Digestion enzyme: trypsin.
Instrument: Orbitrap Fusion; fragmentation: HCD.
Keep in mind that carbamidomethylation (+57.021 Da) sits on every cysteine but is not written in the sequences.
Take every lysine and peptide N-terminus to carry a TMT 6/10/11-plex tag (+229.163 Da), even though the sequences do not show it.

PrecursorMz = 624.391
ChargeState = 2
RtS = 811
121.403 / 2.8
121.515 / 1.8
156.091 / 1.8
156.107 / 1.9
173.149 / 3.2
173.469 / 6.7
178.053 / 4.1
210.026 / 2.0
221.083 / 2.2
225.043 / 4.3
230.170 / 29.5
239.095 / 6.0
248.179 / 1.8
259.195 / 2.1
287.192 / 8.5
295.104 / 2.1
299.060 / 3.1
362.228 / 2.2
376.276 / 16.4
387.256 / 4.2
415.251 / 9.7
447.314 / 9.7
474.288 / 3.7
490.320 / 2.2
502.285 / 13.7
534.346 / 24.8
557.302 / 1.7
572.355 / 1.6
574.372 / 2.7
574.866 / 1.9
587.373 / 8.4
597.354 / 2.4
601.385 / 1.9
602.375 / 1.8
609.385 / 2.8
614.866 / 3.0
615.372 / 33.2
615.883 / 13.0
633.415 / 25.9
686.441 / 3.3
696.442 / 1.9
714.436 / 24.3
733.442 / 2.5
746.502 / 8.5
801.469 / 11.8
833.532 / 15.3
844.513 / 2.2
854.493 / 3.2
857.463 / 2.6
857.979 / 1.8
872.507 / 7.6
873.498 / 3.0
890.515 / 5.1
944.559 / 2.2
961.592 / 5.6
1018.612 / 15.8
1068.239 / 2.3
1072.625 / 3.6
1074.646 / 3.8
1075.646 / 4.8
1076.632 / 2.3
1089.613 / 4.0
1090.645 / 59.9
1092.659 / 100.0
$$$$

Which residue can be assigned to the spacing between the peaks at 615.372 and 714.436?
For a gap of 99.064, the match is valine (V), with residue mass 99.068.

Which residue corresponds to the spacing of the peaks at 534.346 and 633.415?
Here the gap is 99.069, a match for valine (V) with its residue mass of 99.068.

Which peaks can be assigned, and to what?
y1 = 376.276 | y2 = 447.314 | y3 = 534.346 | y4 = 633.415 | y5 = 746.502 | y6 = 833.532 | y7 = 961.592 | b1 = 287.192 | b2 = 415.251 | b3 = 502.285 | b4 = 615.372 | b5 = 714.436 | b6 = 801.469 | b7 = 872.507 | y7-NH3 = 944.559 | b4-H2O = 597.354 | b7-H2O = 854.493 | a1 = 259.195 | a2 = 387.256 | a3 = 474.288 | a4 = 587.373 | a5 = 686.441 | a7 = 844.513 | p-NH3++ = 615.883 | whole tag = 230.170

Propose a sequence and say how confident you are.
GQSIVSAK
Est. probability: 99%
Could also be: n/a

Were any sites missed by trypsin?
No missed cleavages.